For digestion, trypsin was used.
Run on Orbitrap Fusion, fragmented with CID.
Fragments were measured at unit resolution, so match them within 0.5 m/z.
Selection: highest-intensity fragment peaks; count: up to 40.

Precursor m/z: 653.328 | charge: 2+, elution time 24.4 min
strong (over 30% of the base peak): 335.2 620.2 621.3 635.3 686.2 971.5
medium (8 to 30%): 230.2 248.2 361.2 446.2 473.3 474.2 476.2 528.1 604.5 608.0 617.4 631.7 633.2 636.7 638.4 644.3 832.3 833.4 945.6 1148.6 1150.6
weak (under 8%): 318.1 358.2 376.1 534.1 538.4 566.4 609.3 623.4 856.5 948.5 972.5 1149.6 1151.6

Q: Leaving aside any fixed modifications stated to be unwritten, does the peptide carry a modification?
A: Yes. To report: a TMT 6/10/11-plex tag on the N-terminus, acetylation on K5 and carbamidomethylation on C7.

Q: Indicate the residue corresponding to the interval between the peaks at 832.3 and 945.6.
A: The gap comes to 113.3. The residue that fits is leucine or isoleucine (L/I), residue mass 113.1.

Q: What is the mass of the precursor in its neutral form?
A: 1304.641 Da, from (m/z − 1.00728) × 2.

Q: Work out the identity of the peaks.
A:
| m/z | ion |
|---|---|
| 318.1 | y2-NH3 |
| 335.2 | y2 |
| 361.2 | b1 |
| 446.2 | a2 |
| 473.3 | y7^2 |
| 474.2 | b2 |
| 566.4 | b7^2 |
| 620.2 | y4 |
| 644.3 | prec-H2O^2 |
| 686.2 | b4 |
| 832.3 | y6 |
| 833.4 | y6 M+1 |
| 856.5 | b5 |
| 945.6 | y7 |
| 971.5 | b6 |
| 972.5 | b6 M+1 |

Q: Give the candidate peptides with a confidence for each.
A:
* [TMT6plex]-MLPDK[Acetyl]DC[Carbamidomethyl]R [0.99]